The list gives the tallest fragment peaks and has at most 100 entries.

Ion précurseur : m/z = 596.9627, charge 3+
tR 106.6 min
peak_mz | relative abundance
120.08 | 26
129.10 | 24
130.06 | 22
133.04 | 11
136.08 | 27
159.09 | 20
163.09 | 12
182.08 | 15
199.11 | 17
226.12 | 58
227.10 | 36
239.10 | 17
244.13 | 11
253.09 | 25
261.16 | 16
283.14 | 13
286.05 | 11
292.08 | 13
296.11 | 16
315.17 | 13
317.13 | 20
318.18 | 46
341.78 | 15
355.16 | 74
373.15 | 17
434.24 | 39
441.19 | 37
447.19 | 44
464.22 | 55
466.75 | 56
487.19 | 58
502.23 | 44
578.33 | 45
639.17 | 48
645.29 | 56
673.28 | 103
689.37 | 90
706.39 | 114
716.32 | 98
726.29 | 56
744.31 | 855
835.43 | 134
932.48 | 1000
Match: HDSFWALPEQFLGNK (confidence 99%)
PTMs: none
Molecular formula: C84H117N21O23
Calculated mass: 1787.8631 Da
Share of listed intensity explained: 82%
Backbone bonds with an ion: 10 of 14
Protein: Basement membrane-specific heparan sulfate proteoglycan core protein (HSPG2, P98160)
Location: 592-606
Taxon: Homo sapiens
Precursor neutral mass: 1787.866 Da
Annotation: immonium F (120.08) | y1-H2O (129.10) | immonium W (159.09) | int PE-CO (199.11) | int PE (227.10) | y2-NH3 (244.13) | b2 (253.09) | y2 (261.16) | y3 (318.18) | int PEQ (355.16) | y8++ (466.75) | b4 (487.19) | int PEQF (502.23) | y5 (578.33) | b5 (673.28) | y6-NH3 (689.37) | y6 (706.39) | a6 (716.32) | b6 (744.31) | y7 (835.43) | y8 (932.48)

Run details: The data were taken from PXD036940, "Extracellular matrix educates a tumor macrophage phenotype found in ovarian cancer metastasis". Taxonomy: Homo sapiens. Recorded for this sample: clinical group: ovarian cancer metastasis; extract: ECM enrichment, urea solubilization, trypsin digest. enzyme=trypsin. These spectra were measured on Q Exactive.